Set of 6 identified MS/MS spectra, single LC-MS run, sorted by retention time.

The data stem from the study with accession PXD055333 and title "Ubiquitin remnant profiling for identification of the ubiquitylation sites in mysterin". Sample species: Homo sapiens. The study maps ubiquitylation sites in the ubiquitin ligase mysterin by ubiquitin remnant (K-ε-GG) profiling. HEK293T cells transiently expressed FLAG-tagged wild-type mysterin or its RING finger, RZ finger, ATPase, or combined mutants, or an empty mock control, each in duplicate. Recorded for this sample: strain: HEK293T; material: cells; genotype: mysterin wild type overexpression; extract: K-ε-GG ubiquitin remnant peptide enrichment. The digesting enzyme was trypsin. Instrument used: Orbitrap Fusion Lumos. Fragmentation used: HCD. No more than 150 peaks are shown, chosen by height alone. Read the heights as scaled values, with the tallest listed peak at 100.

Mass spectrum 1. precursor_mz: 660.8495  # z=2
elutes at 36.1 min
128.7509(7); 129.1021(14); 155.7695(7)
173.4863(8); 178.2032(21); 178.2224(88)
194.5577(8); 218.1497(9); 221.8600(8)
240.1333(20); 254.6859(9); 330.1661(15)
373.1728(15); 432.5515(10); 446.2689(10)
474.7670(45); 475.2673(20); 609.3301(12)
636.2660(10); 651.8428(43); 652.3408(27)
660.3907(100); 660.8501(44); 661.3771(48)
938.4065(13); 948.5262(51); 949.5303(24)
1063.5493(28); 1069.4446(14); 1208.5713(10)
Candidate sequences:
1. EKDPK(gg)YSALR (prob. 90%)
Modified residues: a diglycine remnant of ubiquitin on K5; Precursor mass error: +0.8 ppm; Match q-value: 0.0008; Source protein: Transmembrane protein 205 (TMEM205, Q6UW68); Residues the ladder does not order: E1-K2, P4-K5, S7-R10
Annotation: y4 446.27 | y5 609.33 | y7 948.53 | y7^2 474.77 | y8 1063.55 | b3 373.17 | b2-H2O 240.13 | p-H2O^2 651.84 | p^2 660.85 | y7^2 iso1 475.27 | p-H2O^2 iso1 652.34 | y7 iso1 949.53

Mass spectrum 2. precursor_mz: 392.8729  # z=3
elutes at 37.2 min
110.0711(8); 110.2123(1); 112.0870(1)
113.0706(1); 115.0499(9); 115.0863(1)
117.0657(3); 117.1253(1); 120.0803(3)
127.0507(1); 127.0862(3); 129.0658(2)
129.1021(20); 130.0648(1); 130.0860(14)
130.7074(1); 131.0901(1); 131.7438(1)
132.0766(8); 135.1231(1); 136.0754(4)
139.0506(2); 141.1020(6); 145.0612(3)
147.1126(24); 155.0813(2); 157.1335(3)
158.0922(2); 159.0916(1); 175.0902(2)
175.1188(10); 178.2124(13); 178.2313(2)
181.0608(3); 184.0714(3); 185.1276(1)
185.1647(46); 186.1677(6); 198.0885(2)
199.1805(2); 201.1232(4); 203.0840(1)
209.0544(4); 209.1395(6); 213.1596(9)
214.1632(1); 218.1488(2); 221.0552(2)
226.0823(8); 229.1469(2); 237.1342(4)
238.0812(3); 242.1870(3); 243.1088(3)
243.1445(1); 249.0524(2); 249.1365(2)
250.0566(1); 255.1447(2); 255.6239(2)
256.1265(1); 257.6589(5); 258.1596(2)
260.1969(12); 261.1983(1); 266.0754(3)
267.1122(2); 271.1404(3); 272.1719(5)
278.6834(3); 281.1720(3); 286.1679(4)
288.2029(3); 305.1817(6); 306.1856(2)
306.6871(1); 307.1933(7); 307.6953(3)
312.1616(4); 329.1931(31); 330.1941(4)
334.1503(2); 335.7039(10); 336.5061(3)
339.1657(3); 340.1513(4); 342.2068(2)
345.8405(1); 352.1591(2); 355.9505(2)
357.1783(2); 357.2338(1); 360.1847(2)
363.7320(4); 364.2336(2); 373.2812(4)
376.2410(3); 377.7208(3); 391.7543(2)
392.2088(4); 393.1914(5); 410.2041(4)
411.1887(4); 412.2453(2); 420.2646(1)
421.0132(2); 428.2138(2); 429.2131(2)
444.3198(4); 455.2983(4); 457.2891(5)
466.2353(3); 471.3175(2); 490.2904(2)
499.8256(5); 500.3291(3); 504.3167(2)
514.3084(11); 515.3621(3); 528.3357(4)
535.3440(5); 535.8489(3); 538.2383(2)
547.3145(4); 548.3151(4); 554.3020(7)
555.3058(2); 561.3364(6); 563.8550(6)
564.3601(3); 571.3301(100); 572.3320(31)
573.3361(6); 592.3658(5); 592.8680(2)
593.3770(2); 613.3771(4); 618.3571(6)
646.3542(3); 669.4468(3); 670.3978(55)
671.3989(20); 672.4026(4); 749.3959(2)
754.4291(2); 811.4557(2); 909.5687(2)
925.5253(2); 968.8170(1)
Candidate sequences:
1. QDIAMAK(gg)SAK (prob. 90%)
Modified residues: a diglycine remnant of ubiquitin on K7; Precursor mass error: +0.0 ppm; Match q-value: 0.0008; Source protein: Signal recognition particle receptor subunit beta (SRPRB, Q9Y5M8); Residues the ladder does not order: Q1-I3
Annotation: y1 147.11 | y2 218.15 | y3 305.18 | y4 547.31 | y5 618.36 | y6 749.40 | b3 357.18 | b4 428.21 | y1-H2O 129.10 | y1-NH3 130.09 | y2-NH3 201.12 | b2-H2O 226.08 | b3-H2O 339.17 | b3-NH3 340.15 | b4-H2O 410.20 | b4-NH3 411.19 | y1-NH3 iso1 131.09 | y3 iso1 306.19

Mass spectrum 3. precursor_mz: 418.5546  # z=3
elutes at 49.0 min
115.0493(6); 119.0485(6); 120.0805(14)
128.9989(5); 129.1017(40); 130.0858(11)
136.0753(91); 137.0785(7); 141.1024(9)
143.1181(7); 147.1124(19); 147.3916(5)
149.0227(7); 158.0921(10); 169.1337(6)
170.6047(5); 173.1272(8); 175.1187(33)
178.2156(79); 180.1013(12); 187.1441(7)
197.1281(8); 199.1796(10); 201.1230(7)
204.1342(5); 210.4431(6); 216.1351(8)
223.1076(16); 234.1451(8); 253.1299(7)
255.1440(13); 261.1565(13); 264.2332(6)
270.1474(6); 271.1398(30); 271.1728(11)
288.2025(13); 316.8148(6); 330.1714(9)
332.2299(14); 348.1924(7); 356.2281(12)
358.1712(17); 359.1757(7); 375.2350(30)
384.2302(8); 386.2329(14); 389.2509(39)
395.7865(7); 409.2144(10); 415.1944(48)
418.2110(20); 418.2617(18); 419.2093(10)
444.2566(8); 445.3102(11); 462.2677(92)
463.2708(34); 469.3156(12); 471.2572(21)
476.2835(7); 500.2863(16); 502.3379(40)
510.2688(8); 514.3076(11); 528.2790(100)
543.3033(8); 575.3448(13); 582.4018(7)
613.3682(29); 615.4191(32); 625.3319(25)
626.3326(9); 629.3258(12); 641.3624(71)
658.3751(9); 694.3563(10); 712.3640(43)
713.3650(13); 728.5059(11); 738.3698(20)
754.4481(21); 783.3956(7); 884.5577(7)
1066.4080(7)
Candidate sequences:
1. DK(gg)IASYSSLR (prob. 99%)
Modified residues: a diglycine remnant of ubiquitin on K2; Precursor mass error: +0.6 ppm; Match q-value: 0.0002; Source protein: Integrator complex assembly factor BRAT1 (BRAT1, Q6PJG6); Residues the ladder does not order: D1-K2
Annotation: y1 175.12 | y2 288.20 | y3 375.24 | y4 462.27 | y5 625.33 | y6 712.36 | y7 783.40 | b2 358.17 | b3 471.26 | b5 629.33 | y1-NH3 158.09 | y2-NH3 271.17 | y4-H2O 444.26 | y6-H2O 694.36 | immonium Y 136.08 | immonium Y iso1 137.08 | b2 iso1 359.18 | y4 iso1 463.27 | y5 iso1 626.33 | y6 iso1 713.37

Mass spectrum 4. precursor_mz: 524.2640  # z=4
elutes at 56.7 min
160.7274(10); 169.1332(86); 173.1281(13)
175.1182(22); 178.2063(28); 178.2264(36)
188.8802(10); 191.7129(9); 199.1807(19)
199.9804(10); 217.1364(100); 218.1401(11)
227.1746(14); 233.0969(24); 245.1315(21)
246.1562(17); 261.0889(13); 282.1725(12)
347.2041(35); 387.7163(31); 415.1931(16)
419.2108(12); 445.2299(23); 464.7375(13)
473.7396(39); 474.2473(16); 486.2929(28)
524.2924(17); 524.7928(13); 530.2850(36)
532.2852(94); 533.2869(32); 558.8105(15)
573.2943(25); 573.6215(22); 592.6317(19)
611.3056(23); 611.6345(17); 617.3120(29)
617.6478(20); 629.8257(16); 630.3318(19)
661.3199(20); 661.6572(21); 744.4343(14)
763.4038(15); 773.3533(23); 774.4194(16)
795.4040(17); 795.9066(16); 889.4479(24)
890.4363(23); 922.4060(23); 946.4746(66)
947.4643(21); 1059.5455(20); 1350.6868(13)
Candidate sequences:
1. LMEMSKDSLLGDK(gg)GQTAR (prob. 99%)
Modified residues: a diglycine remnant of ubiquitin on K13; Precursor mass error: +1.1 ppm; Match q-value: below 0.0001; Source protein: DNA replication licensing factor MCM7 (MCM7, P33993); Residues the ladder does not order: L1-M2, E3-M4, S5-D7, G14-Q15
Annotation: y1 175.12 | y2 246.16 | y3 347.20 | y5 532.29 | y6 774.42 | y6^2 387.72 | y7 889.45 | y7^2 445.23 | y8 946.47 | y8^2 473.74 | y9 1059.55 | y9^2 530.29 | y11^2 630.33 | y14^2 795.40 | y16^3 617.31 | b2 245.13 | b8 922.41 | y8-H2O^2 464.74 | b13-NH3^2 773.35 | a2 217.14 | internal LL-CO 199.18 | internal LL 227.17 | internal ME-CO 233.10 | internal ME 261.09 | internal GDK(gg) 415.19 | a2 iso1 218.14 | y5 iso1 533.29 | y16^3 iso1 617.65 | y14^2 iso1 795.91

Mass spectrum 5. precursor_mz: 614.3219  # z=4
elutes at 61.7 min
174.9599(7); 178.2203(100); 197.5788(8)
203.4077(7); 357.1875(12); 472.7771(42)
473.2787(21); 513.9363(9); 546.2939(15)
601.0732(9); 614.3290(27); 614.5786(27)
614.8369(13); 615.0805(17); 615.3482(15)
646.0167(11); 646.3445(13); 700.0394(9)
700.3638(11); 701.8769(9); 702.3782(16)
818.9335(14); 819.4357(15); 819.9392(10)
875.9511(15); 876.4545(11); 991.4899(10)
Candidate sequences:
1. GGK(gg)YAINPHLTEDQRFPQLR (prob. 90%)
Modified residues: a diglycine remnant of ubiquitin on K3; Precursor mass error: +0.9 ppm; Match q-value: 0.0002; Source protein: RNA-binding protein NOB1 (NOB1, Q9ULX3); Residues the ladder does not order: G1-K3, Y4-I6, L10-D13, Q14-R20
Annotation: y7^2 472.78 | y11^2 701.88 | y12^3 513.94 | y13^2 818.93 | y13^3 546.29 | y14^2 875.95 | y17^3 700.04 | b3 357.19 | y7^2 iso1 473.28 | y13^2 iso1 819.44 | y13^2 iso2 819.94 | y14^2 iso1 876.45

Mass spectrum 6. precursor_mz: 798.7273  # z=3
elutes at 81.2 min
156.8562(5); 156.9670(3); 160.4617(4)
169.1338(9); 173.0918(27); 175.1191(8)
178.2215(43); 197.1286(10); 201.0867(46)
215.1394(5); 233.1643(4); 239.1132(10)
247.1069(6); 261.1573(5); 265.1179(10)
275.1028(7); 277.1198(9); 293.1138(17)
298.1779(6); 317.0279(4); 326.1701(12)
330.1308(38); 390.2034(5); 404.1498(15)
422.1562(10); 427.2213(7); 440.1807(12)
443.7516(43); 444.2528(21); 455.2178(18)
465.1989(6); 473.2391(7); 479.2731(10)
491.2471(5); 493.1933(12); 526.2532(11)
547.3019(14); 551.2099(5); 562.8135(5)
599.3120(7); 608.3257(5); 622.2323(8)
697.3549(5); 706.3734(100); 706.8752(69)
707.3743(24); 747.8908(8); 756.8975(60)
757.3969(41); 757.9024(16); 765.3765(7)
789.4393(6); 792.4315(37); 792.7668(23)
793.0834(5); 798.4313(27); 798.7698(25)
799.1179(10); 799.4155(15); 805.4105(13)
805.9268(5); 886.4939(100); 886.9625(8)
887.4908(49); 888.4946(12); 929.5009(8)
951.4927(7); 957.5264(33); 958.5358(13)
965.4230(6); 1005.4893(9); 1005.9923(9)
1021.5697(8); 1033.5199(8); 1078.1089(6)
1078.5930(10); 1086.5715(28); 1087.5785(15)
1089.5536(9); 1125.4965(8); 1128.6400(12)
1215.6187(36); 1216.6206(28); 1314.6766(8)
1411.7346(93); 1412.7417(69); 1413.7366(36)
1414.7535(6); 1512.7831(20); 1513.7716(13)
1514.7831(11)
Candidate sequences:
1. AEEYEFLTPVEEAPK(gg)GMLAR (prob. 99%)
Modified residues: a diglycine remnant of ubiquitin on K15; Precursor mass error: +1.2 ppm; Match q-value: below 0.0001; Source protein: Rho GDP-dissociation inhibitor 1 (ARHGDIA, P52565); Residues the ladder does not order: A1-E2, F6-L7, G16-A19
Annotation: y1 175.12 | y5 547.30 | y6 789.44 | y7 886.49 | y7^2 443.75 | y8 957.53 | y8^2 479.27 | y9 1086.57 | y10 1215.62 | y11 1314.68 | y12 1411.73 | y12^2 706.37 | y13 1512.78 | y13^2 756.90 | y15^2 886.96 | y16^2 951.49 | b2 201.09 | b3 330.13 | b4 493.19 | b5 622.23 | y10-H2O^2 599.31 | y13-H2O^2 747.89 | b8-H2O 965.42 | a2 173.09 | a4 465.20 | internal PV-CO 169.13 | internal PV 197.13 | internal LT 215.14 | internal FL-CO 233.16 | internal FL 261.16 | internal EY-CO 265.12 | internal EY-H2O 275.10 | internal EF 277.12 | internal EY 293.11 | internal TPV 298.18 | internal PVE 326.17 | internal EFL 390.20 | internal EEY 422.16 | internal TPVE 427.22 | internal YEF 440.18 | internal EFLT 491.25 | internal PVEEA 526.25 | y7^2 iso1 444.25 | y12^2 iso1 706.88 | y12^2 iso2 707.37 | y13^2 iso1 757.40 | y13^2 iso2 757.90 | y7 iso1 887.49 | y7 iso2 888.49 | y8 iso1 958.54 | y9 iso1 1087.58 | y10 iso1 1216.62 | y12 iso1 1412.74 | y12 iso2 1413.74